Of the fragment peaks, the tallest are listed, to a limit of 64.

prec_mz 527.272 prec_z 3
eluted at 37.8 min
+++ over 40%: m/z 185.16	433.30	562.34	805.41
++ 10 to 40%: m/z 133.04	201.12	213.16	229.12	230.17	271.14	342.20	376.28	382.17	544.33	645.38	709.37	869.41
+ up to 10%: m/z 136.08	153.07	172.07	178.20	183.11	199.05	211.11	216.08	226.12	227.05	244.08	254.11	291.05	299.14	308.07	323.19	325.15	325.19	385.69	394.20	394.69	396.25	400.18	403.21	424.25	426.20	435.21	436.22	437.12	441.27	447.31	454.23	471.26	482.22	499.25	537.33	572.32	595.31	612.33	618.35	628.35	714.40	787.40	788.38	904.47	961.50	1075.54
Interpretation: IVEVNGVC[+57.0215]M[+15.9949]EGK[+229.1629] [confident]
Modifications: carbamidomethylation on C8, oxidation on M9 and a TMT 6/10/11-plex tag on K12 | Formula: C63[13C]4H115N16[15N]O22S2 | Intensity explained: 76% | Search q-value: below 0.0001 | Protein's organism: Mus musculus | Measured neutral mass: 1578.794 Da | Residues the ladder does not order: I1-V2, N5-G6
Interpreted peaks:
133.04  immonium C(cam)
172.07  internal NG
185.16  a(2)
201.12  internal VE-28
211.11  internal VE-18
213.16  b(2)
229.12  internal VE
230.17  tag ion
271.14  internal VNG
308.07  internal C[+57.0215]M[+15.9949]
342.20  b(3)
376.28  y(1)
400.18  internal EVNG
403.21  y(5)-64^2+
426.20  y(5)-18^2+
433.30  y(2)
435.21  y(5)^2+
437.12  internal C[+57.0215]M[+15.9949]E
441.27  b(4)
544.33  y(3)-18
562.34  y(3)
595.31  b(6)-17
612.33  b(6)
645.38  y(4)-64
709.37  y(4)
805.41  y(5)-64
869.41  y(5)
904.47  y(6)-64
961.50  y(7)-64
1075.54  y(8)-64

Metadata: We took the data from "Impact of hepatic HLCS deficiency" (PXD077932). Sample organism: Mus musculus. Sample conditions: run type: fraction series; material: liver; genotype: Hlcs floxed; time: 24 h fasted; tmt mix: eGFP-injected control and iCre-injected Hlcs liver knockout; fraction: 20. The proteins underwent trypsin digestion. Acquisition: HCD on Orbitrap Fusion Lumos.